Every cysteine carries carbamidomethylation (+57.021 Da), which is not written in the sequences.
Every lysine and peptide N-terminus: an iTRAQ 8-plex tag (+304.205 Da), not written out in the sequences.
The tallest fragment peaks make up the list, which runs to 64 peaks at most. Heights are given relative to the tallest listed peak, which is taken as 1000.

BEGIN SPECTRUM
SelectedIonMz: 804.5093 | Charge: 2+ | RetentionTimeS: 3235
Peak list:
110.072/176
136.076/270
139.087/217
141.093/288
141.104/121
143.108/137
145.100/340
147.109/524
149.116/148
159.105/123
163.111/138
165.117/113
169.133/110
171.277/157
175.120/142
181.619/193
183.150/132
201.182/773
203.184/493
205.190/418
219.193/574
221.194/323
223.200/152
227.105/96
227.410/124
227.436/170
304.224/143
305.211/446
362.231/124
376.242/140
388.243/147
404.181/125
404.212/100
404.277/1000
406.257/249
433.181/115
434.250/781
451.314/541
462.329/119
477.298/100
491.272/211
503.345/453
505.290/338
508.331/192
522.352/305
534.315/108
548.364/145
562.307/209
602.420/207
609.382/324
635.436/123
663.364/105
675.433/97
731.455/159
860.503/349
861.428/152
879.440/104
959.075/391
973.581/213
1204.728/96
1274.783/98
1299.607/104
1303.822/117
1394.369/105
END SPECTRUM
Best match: VVVEELLAK (prob. 99%)
Molecular formula: C60[13C]14H130N16[15N]2O20
Share of listed intensity explained: 25%
Cleavages seen: 8 of 8
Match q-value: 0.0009
Neutral mass: 1607.004 Da
Order taken from the database: none
Peak assignments:
intact tag	305.211
b1	404.277
y1	451.314
b2	503.345
y2	522.352
b3	602.420
y3	635.436
b4	731.455
b5	860.503
b6	973.581
y8	1204.728

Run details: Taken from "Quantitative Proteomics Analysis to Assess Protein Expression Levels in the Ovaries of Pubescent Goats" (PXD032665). The sample analysed here came from Capra hircus. Conditions of this sample: strain: Anhui white goat; material: ovary; itraq mix: prepubertal and pubertal ovaries. Digestion of the proteins employed trypsin. Instrument = Q Exactive HF.